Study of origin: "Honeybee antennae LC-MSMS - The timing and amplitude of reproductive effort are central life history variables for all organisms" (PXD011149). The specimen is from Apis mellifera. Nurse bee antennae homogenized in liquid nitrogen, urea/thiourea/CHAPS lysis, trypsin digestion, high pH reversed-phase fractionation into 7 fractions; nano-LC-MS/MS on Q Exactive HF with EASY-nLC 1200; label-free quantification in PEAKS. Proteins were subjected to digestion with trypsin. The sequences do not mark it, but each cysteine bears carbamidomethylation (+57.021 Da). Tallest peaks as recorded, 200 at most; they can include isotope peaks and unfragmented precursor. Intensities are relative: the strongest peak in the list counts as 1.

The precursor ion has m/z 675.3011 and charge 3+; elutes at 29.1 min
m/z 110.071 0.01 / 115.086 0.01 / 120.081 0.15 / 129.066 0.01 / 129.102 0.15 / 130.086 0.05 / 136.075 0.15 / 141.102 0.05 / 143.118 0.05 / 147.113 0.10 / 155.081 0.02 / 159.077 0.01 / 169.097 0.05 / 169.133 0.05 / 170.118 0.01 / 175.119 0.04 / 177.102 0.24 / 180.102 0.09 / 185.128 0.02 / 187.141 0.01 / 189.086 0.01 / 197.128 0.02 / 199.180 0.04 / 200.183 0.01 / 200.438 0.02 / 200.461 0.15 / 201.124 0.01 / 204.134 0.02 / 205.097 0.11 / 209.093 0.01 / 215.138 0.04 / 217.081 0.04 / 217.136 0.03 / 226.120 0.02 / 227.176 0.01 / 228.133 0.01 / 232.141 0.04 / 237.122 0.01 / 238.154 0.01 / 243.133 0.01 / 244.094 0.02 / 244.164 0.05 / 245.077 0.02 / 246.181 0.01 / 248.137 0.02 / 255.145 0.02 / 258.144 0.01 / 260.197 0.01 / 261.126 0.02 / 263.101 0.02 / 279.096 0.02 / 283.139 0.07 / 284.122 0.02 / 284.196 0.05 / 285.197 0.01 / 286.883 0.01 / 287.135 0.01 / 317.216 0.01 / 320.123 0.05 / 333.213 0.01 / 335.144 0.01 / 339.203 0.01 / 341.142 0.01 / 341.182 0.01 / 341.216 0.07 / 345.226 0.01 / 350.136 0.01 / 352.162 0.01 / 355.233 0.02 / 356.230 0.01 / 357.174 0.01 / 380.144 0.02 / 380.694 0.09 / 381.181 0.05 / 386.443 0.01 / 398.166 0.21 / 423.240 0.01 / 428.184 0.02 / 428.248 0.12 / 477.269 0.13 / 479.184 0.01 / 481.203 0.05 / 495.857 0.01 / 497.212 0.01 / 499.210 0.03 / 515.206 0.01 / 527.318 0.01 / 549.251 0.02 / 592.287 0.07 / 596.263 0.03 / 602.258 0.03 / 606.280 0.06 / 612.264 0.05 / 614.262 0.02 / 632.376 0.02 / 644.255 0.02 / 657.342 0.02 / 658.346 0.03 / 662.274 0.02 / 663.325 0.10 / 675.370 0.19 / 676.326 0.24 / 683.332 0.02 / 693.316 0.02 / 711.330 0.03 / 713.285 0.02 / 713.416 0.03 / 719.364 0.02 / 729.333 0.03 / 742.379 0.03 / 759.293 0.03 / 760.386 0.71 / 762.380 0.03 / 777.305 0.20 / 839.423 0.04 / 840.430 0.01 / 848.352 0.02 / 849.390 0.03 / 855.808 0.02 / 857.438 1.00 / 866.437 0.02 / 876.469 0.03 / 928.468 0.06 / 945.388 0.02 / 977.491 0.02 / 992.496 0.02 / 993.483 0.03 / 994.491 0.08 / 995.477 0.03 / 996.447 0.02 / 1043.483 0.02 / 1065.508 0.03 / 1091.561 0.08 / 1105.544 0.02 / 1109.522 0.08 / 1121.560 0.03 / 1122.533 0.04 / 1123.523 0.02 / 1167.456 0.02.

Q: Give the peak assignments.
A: 147.113 y1 | 246.181 y2 | 333.213 y3 | 477.269 y5 | 592.287 y6 | 663.325 y7 | 760.386 y8 | 380.694 y8++ | 857.438 y9 | 928.468 y10 | 1043.483 y11 | 205.097 b2 | 320.123 b3 | 602.258 b6 | 1167.456 b11 | 129.102 y1-H2O | 130.086 y1-NH3 | 742.379 y8-H2O | 839.423 y9-H2O | 177.102 a2 | 141.102 internal-AP-CO | 155.081 internal-PG | 169.097 internal-AP | 189.086 internal-DT-CO | 217.081 internal-DT | 244.094 internal-QD | 263.101 internal-FD | 279.096 internal-YD | 283.139 internal-PGQ | 284.122 internal-DAP | 341.142 internal-PADG | 350.136 internal-YDA | 380.144 internal-DTY | 398.166 internal-DPGQ | 499.210 internal-PGQDT | 515.206 internal-PADGSS | 662.274 internal-PGQDTY | 120.081 immonium F | 136.075 immonium Y | 840.430 y9-H2O iso1

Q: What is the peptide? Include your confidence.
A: GFDPGQDTYDAPPADGSSVK (99%)

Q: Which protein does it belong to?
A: Aconitate hydratase, mitochondrial (408446, A0A7M7R2P2), residues 542 to 561.

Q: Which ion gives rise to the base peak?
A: m/z 857.438 is assigned as y9, that is, the last 9 residues (PPADGSSVK), charge 1+.

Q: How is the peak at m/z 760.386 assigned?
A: Identity of m/z 760.386: y8 - the last 8 residues (PADGSSVK), charge 1+.

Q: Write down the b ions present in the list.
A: b2, b3, b6 and b11.